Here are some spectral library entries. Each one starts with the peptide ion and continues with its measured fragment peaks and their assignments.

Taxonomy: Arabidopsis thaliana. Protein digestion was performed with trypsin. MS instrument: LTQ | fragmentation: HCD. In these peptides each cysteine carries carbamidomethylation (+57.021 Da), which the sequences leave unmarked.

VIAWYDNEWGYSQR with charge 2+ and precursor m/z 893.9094
	120.081 | 0.125
	129.102 | 0.156
	130.065 | 0.072
	132.081 | 0.111
	136.076 | 0.199 (imm Y)
	143.117 | 0.076
	147.113 | 0.107
	157.061 | 0.069
	159.091 | 0.728 (imm W)
	175.119 | 0.243 (y1)
	185.165 | 0.911 (a2)
	187.087 | 0.141
	213.160 | 0.830 (b2)
	214.155 | 0.349
	230.129 | 0.241 (internal-AW-CO)
	234.146 | 0.066
	242.150 | 0.187
	258.123 | 0.404 (internal-AW)
	260.086 | 0.074
	284.196 | 0.501 (b3)
	303.176 | 0.072 (y2)
	319.161 | 0.065
	322.155 | 0.127
	349.173 | 0.057
	371.198 | 0.108
	375.114 | 0.072
	390.209 | 0.327 (y3)
	401.132 | 0.054
	421.187 | 0.088 (internal-AWY)
	425.257 | 0.069
	442.281 | 0.136 (a4)
	454.228 | 0.094
	458.151 | 0.065
	465.177 | 0.060 (internal-WYD)
	470.277 | 0.091 (b4)
	505.233 | 0.089
	525.266 | 0.098
	553.272 | 0.143 (y4)
	593.266 | 0.059 (y5-NH3)
	610.294 | 0.612 (y5)
	613.331 | 0.083
	649.294 | 0.116
	750.340 | 0.131
	779.323 | 0.067 (y12-NH3 2+)
	796.373 | 0.563 (y6)
	849.414 | 0.126
	850.411 | 0.147
	925.416 | 0.200 (y7)
	948.486 | 0.079
	949.485 | 0.099
	1039.458 | 0.529 (y8)
	1095.543 | 0.090
	1096.542 | 0.163
	1137.461 | 0.064 (y9-NH3)
	1153.525 | 0.067
	1154.486 | 0.777 (y9)
	1210.564 | 0.056
	1211.579 | 0.105
	1243.603 | 0.085
	1268.605 | 0.120
	1300.533 | 0.082 (y10-NH3)
	1317.549 | 1.000 (y10)
	1503.631 | 0.320 (y11)
	1574.667 | 0.481 (y12)
Probability: 0.99

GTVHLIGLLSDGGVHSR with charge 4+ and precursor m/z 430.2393
	120.081 | 0.128
	129.102 | 0.128
	131.081 | 0.150 (a2)
	143.117 | 0.510 (internal-IG-CO)
	149.044 | 0.160
	157.060 | 0.252
	159.076 | 0.091 (b2)
	159.091 | 0.183
	171.113 | 0.142 (internal-IG)
	173.128 | 0.244 (internal-TV-CO)
	175.071 | 0.207 (internal-SD-CO)
	175.118 | 0.456 (y1)
	185.164 | 0.419
	199.180 | 0.137
	200.108 | 0.244 (y3 2+)
	201.123 | 0.199 (internal-TV)
	203.065 | 0.240 (internal-SD)
	213.159 | 0.108
	232.139 | 0.308
	237.134 | 0.154 (internal-VH)
	251.149 | 0.091 (internal-HL)
	262.150 | 0.418 (y2)
	272.160 | 0.094
	278.152 | 0.140 (y5 2+)
	284.196 | 0.088 (internal-LIG)
	297.190 | 0.289
	306.663 | 0.813 (y6 2+)
	317.107 | 0.109 (internal-SDGG)
	341.017 | 0.167
	342.017 | 0.392
	343.015 | 0.141
	347.166 | 0.270
	350.218 | 0.139 (internal-VHL)
	359.027 | 0.312
	360.027 | 1.000
	361.024 | 0.342
	364.176 | 0.481 (y7 2+)
	367.207 | 0.125 (a4)
	382.183 | 0.090 (y3-NH3)
	382.243 | 0.112
	395.201 | 0.295 (b4)
	398.686 | 0.287 (y8-H2O 2+)
	399.209 | 0.748 (y3)
	407.692 | 0.808 (y8 2+)
	460.247 | 0.155
	463.264 | 0.204
	464.230 | 0.198 (y9 2+)
	480.292 | 0.223 (a5)
	490.274 | 0.090 (b5-H2O)
	498.275 | 0.162 (y4)
	508.285 | 0.368 (b5)
	555.300 | 0.206 (y5)
	565.307 | 0.153
	576.353 | 0.110
	612.319 | 0.923 (y6)
	621.370 | 0.134 (b6)
	646.328 | 0.479
	650.395 | 0.129 (a7)
	660.382 | 0.124
	678.391 | 0.597 (b7)
	727.345 | 0.516 (y7)
	791.474 | 0.302 (b8)
	814.376 | 0.606 (y8)
	927.461 | 0.089 (y9)
Probability: 0.99

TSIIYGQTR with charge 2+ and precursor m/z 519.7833
	120.080 | 0.202
	129.102 | 0.497
	130.086 | 0.139
	132.081 | 0.058
	136.075 | 0.357 (imm Y)
	141.065 | 0.055
	141.102 | 0.069
	143.081 | 0.063
	143.117 | 0.247
	147.057 | 0.046
	147.112 | 0.242
	149.044 | 0.219
	158.092 | 0.176 (y1-NH3)
	159.075 | 0.069
	159.091 | 0.072
	161.092 | 0.138 (a2)
	167.055 | 0.131
	167.093 | 0.121
	171.075 | 0.073 (b2-H2O)
	173.128 | 0.101 (internal-SI-CO)
	175.119 | 0.367 (y1)
	177.101 | 0.119
	185.164 | 0.080
	186.122 | 0.076
	187.143 | 0.092
	189.086 | 0.187 (b2)
	193.096 | 0.065
	197.090 | 0.049
	197.127 | 0.045
	199.180 | 0.220 (internal-II-CO)
	200.139 | 0.145
	201.122 | 0.093 (internal-SI)
	204.133 | 0.219
	215.138 | 0.083
	227.175 | 0.068 (internal-II)
	239.093 | 0.060
	240.132 | 0.046
	242.184 | 0.051
	259.139 | 0.057 (y2-NH3)
	275.170 | 0.057
	281.050 | 0.197
	282.049 | 0.046
	284.160 | 0.374 (b3-H2O)
	299.060 | 0.711
	302.170 | 0.129 (b3)
	305.180 | 0.292
	344.168 | 0.060
	344.975 | 0.183
	359.027 | 0.097
	415.034 | 0.131
	461.246 | 0.339 (y4)
	497.757 | 0.064
	501.224 | 0.100
	502.240 | 0.069
	607.278 | 0.063 (y5-NH3)
	624.308 | 1.000 (y5)
	673.870 | 0.105
	680.356 | 0.049
	699.310 | 0.045
	737.391 | 0.660 (y6)
	813.368 | 0.058
	850.477 | 0.197 (y7)
	853.425 | 0.058
	937.509 | 0.047 (y8)
Probability: 0.99

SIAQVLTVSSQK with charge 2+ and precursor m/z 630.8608
	120.081 | 0.141
	129.102 | 0.056 (y1-H2O)
	136.076 | 0.028
	143.118 | 1.000
	147.113 | 0.053 (y1)
	158.092 | 0.027
	159.091 | 0.022
	173.128 | 0.402 (a2)
	175.119 | 0.102
	177.102 | 0.023
	183.076 | 0.028
	183.112 | 0.081 (b2-H2O)
	191.118 | 0.053
	200.103 | 0.151
	200.138 | 0.109
	201.123 | 0.213 (b2)
	216.099 | 0.021
	219.113 | 0.021
	224.777 | 0.056
	224.842 | 0.018
	224.864 | 0.032
	224.884 | 0.036
	228.134 | 0.390
	240.134 | 0.020
	242.148 | 0.026
	254.150 | 0.157 (b3-H2O)
	258.144 | 0.022 (y2-NH3)
	271.176 | 0.022
	272.161 | 0.032 (b3)
	275.171 | 0.024 (y2)
	282.146 | 0.023
	289.160 | 0.112
	299.171 | 0.338 (internal-AQV)
	300.337 | 0.033
	325.187 | 0.083
	362.202 | 0.050 (y3)
	370.208 | 0.187
	382.203 | 0.034
	400.218 | 0.051 (b4)
	418.203 | 0.059
	449.234 | 0.135 (y4)
	481.271 | 0.022 (b5-H2O)
	486.283 | 0.039 (y9-H2O 2+)
	490.171 | 0.022
	548.305 | 0.056 (y5)
	604.283 | 0.112
	634.817 | 0.025
	649.351 | 0.117 (y6)
	691.368 | 0.018
	747.902 | 0.030
	761.297 | 0.025
	762.435 | 0.211 (y7)
	778.328 | 0.436
	794.451 | 0.022
	814.419 | 0.018
	861.499 | 0.145 (y8)
	891.412 | 0.275
	962.451 | 0.259
	972.535 | 0.037 (y9-NH3)
	989.553 | 0.018 (y9)
	1033.486 | 0.247
	1060.608 | 0.109 (y10)
	1061.586 | 0.037
	1090.510 | 0.502
Probability: 0.99

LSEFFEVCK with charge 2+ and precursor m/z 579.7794
	120.081 | 0.696 (imm F)
	125.107 | 0.090
	127.086 | 0.102
	129.102 | 0.422 (y1-H2O)
	130.065 | 0.124
	130.086 | 0.227 (y1-NH3)
	136.075 | 0.270
	143.117 | 0.455
	147.112 | 0.299 (y1)
	155.117 | 0.094
	158.091 | 0.085
	159.091 | 0.108
	173.128 | 0.632 (a2)
	175.118 | 0.298
	183.112 | 0.388 (b2-H2O)
	185.165 | 0.400
	189.085 | 0.105 (internal-SE-CO)
	193.096 | 0.085
	197.128 | 0.178
	199.071 | 0.114 (internal-SE-H2O)
	201.122 | 0.407 (b2)
	213.159 | 0.319
	215.139 | 0.351
	217.080 | 0.202 (internal-SE)
	224.724 | 0.123
	224.756 | 0.219
	228.131 | 0.137
	230.150 | 0.094
	243.132 | 0.220
	244.164 | 0.144
	249.121 | 0.128 (internal-EF-CO)
	256.203 | 0.089
	266.148 | 0.079
	267.149 | 0.092
	277.117 | 0.303 (internal-EF)
	284.125 | 0.086
	289.131 | 0.145 (y2-H2O)
	299.168 | 0.100
	307.143 | 1.000 (y2)
	312.154 | 0.271 (b3-H2O)
	330.164 | 0.100 (b3)
	342.201 | 0.083
	364.150 | 0.129 (internal-SEF)
	406.211 | 0.456 (y3)
	424.185 | 0.185 (internal-EFF)
	535.256 | 0.310 (y4)
	553.229 | 0.088 (internal-EFFE)
	617.311 | 0.090
	631.340 | 0.090
	644.360 | 0.168
	674.303 | 0.149
	682.317 | 0.493 (y5)
	687.407 | 0.131
	688.413 | 0.139
	702.371 | 0.132
	704.352 | 0.296
	801.392 | 0.115
	817.434 | 0.329
	829.388 | 0.362 (y6)
	886.483 | 0.109
	946.484 | 0.429
	958.419 | 0.264 (y7)
	987.490 | 0.118
	1045.455 | 0.438 (y8)
Probability: 0.99